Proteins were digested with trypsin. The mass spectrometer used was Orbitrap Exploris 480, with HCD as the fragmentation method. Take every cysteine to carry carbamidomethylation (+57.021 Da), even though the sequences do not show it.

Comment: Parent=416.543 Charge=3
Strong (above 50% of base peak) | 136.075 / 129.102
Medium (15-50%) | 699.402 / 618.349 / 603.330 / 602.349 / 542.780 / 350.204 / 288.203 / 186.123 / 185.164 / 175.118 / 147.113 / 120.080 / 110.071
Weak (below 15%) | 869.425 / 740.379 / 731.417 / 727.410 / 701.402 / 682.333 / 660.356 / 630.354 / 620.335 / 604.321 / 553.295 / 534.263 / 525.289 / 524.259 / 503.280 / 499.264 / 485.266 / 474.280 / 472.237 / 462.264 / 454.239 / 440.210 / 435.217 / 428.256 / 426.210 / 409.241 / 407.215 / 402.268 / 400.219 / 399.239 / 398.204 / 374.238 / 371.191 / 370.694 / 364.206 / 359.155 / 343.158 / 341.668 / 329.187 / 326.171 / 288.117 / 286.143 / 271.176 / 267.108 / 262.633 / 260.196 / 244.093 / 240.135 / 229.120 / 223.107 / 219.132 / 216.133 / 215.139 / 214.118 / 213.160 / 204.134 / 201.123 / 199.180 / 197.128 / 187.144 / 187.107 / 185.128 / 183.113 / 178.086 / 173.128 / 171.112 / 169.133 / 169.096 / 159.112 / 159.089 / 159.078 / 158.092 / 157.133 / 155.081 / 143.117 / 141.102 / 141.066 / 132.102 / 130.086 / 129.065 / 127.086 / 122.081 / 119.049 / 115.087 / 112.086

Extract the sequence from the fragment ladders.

The precursor has m/z 416.543 and charge 3+, which gives a neutral mass of 1246.607 Da.

Starting from water plus a proton (19.018), the y series reads from the C-terminus:
y1 175.118: +156.100 = R
y2 288.203: +113.085 = L/I
y3 474.280: +186.077 = W
y4 603.330: +129.050 = E
y5 740.379: +137.049 = H
y6 869.425: +129.046 = E
Difference between MH+ and the last y ion: 378.19 = a stretch that the mass alone does not identify

Combined: {378.19}EHEWLR. These steps give only the mass of each gap. L stands for leucine or isoleucine, which have the same mass.

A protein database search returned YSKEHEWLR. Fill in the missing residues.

The gap of 378.19 is YSK, calculated 378.190.
Calculated mass 1246.609 Da; observed 1246.607 Da.

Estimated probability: 99%
Ions assigned:
- 175.118: y_1 +R
- 288.203: y_2 +L
- 474.280: y_3 +W
- 603.330: y_4 +E
- 740.379: y_5 +H
- 370.694: y_5(2+)
- 869.425: y_6 +E
- 435.217: y_6(2+)
- 499.264: y_7(2+) +K
- 542.780: y_8(2+) +S
- 158.092: y_1-NH3
- 271.176: y_2-NH3
- 426.210: y_6-H2O(2+)
- 534.263: y_8-NH3(2+)
- 223.107: a_2
- 110.071: imm(H)
- 112.086: imm(R-NH3)
- 136.075: imm(Y)
- 159.089: imm(W)